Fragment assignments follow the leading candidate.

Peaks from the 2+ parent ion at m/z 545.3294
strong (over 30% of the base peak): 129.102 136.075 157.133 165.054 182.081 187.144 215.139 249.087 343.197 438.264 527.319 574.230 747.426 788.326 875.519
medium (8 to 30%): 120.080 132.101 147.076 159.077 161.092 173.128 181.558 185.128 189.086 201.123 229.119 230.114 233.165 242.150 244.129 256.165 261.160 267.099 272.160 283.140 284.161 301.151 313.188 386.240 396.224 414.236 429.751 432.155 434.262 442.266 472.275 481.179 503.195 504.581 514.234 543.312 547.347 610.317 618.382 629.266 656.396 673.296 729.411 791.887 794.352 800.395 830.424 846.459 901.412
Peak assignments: 132.101 y(1) | 187.144 a(2) | 201.123 y(2)-H2O | 215.139 b(2) | 272.160 b(5) 2+ | 429.751 y(8)-NH3 2+ | 434.262 y(4) | 438.264 y(8) 2+ | 442.266 int. LKEA | 472.275 b(4) | 543.312 b(5) | 547.347 y(5) | 618.382 y(6) | 656.396 b(6) | 729.411 y(7)-H2O | 747.426 y(7) | 875.519 y(8)
Rank 1: TLKEAIKSSL (prob. 0.99)
Intensity explained: 30%
Bond coverage: 6 of 9
From protein: Proteasome subunit alpha type-5 (PSMA5, P28066)
Position in protein: 190-199
Measured neutral mass: 1088.644 Da

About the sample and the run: The sample analysed here came from Homo sapiens. Proteins were proteolysed with chymotrypsin. MS2 spectra: HCD, acquired on Orbitrap Eclipse.